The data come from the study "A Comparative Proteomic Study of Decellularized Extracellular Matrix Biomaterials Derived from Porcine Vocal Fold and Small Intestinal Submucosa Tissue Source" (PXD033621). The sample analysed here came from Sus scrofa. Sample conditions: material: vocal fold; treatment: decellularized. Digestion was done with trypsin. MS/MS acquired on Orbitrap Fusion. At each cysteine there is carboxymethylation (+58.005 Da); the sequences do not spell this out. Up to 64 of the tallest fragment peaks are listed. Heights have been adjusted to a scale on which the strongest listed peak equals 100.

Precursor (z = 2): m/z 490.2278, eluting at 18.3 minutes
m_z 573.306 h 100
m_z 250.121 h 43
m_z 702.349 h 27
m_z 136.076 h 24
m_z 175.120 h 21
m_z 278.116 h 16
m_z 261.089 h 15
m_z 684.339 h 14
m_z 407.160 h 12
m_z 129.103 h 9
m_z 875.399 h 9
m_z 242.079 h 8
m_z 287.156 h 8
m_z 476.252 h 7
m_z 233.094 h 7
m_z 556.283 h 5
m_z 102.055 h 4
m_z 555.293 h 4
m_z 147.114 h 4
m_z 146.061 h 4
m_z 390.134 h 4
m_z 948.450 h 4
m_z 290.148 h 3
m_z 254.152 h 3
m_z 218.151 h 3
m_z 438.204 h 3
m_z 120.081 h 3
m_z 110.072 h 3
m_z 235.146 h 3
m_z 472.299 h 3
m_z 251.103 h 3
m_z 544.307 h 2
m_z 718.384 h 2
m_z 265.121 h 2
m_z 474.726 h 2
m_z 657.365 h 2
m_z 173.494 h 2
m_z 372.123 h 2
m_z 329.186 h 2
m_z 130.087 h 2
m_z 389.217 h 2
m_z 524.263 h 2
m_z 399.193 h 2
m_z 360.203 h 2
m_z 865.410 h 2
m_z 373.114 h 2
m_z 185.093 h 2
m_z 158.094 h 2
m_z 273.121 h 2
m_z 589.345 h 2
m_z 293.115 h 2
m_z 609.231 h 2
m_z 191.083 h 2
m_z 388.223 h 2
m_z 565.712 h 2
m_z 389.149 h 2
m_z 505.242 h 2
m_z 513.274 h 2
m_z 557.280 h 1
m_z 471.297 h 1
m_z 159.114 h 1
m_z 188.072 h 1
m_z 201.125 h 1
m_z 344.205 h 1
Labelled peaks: y1 175.120; y2 290.148; y3 389.217; y4 476.252; y5 573.306; y5^2 287.156; y6 702.349; y7 865.410; b2 278.116; b3 407.160; y1-NH3 158.094; y2-NH3 273.121; y5-H2O 555.293; y5-NH3 556.283; y6-H2O 684.339; b2-NH3 261.089; b3-H2O 389.149; b3-NH3 390.134; a2 250.121; int. PS 185.093; int. YE-CO 265.121; int. YE 293.115; int. PSVD 399.193; immonium E 102.055; immonium Y 136.076
Candidate peptides:
#1 NYEPSVDR - very high, 99%
Mods: none | Theoretical neutral mass: 978.4407 Da | Precursor error: +0.4 ppm | Neutral mass: 978.441 Da